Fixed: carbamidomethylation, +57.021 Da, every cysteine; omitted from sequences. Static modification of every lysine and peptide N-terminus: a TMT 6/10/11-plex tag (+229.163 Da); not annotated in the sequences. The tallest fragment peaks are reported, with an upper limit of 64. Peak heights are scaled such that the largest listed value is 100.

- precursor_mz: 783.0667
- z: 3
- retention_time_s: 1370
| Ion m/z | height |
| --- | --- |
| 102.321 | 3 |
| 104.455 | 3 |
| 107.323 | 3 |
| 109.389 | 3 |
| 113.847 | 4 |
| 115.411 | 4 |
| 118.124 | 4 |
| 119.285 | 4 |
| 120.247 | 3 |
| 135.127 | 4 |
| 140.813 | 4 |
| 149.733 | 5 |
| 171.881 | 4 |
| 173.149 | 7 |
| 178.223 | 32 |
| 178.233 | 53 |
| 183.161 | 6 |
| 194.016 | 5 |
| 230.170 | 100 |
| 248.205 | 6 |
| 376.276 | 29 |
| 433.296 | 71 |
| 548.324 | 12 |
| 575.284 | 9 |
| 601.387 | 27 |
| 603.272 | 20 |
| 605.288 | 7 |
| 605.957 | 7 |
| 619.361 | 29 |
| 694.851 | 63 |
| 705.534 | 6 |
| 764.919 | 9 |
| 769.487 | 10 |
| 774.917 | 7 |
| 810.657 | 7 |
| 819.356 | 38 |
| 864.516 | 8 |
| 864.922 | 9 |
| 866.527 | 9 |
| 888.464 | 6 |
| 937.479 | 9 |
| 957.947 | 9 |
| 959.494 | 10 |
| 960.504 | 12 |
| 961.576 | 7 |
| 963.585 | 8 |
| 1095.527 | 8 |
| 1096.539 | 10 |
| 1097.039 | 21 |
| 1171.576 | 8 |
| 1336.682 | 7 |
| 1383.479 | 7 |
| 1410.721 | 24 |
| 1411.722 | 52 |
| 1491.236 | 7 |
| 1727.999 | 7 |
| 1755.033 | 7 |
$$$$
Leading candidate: SEEEDKPDAGPDADGK
Estimated probability: 99%
Modifications: only the fixed ones | Elemental formula: C90[13C]12H162N21[15N]3O38 | Theoretical neutral mass: 2346.1795 Da | Bond coverage: 9 of 15 | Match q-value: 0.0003 | Taxon: Rattus norvegicus | Measured neutral mass: 2346.178 Da | Order taken from the database: S1-E3, E4-D5, P7-D8, G10-D12
Labelled peaks: 230.170 [intact tag] | 376.276 [y1] | 433.296 [y2] | 548.324 [y3] | 575.284 [b3] | 619.361 [y4] | 694.851 [b8 2+] | 764.919 [y11 2+] | 819.356 [b5] | 864.922 [b12 2+] | 888.464 [y7] | 957.947 [b14 2+] | 959.494 [y8] | 960.504 [y8 M+1] | 1171.576 [y10]

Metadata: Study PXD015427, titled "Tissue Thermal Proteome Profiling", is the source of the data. Sample source (organism): Rattus norvegicus. The protease here was trypsin. Mass spectrometer: Q Exactive. Fragmentation method: HCD.